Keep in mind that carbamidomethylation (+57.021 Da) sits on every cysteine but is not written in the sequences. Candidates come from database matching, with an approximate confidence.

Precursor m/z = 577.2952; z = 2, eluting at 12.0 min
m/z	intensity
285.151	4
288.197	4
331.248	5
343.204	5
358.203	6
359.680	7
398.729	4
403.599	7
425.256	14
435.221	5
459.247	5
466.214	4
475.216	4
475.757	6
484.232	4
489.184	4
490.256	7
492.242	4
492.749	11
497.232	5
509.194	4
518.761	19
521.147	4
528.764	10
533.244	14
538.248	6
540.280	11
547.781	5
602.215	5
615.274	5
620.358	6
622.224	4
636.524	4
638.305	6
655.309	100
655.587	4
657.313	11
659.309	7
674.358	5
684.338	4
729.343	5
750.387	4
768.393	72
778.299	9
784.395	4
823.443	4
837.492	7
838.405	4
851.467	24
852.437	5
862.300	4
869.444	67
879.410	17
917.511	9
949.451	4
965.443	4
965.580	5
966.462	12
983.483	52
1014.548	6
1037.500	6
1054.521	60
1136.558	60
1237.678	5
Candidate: VANTIDDHLR (prob. 0.99)
Modified residues: none
Calculated mass: 1152.5887 Da
Cleavages seen: 8 of 9
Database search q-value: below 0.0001
Taxon: Periconia digitata
Ions assigned: 655.31 y5 | 768.39 y6 | 869.44 y7 | 1054.52 y9 | 983.48 y8 | 518.76 y9-18^2+ | 425.26 y3 | 966.46 y8-17 | 540.28 y4 | 1037.50 y9-17 | 729.34 b7 | 435.22 y7^2+ | 285.15 b3 | 492.24 y8^2+ | 288.20 y2 | 750.39 y6-18

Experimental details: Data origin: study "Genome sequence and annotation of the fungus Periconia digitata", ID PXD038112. Sample from Periconia digitata. Sample conditions: strain: Y3 (CNCM I-4278); material: mycelium. The digesting enzyme was trypsin. Instrument = timsTOF Pro.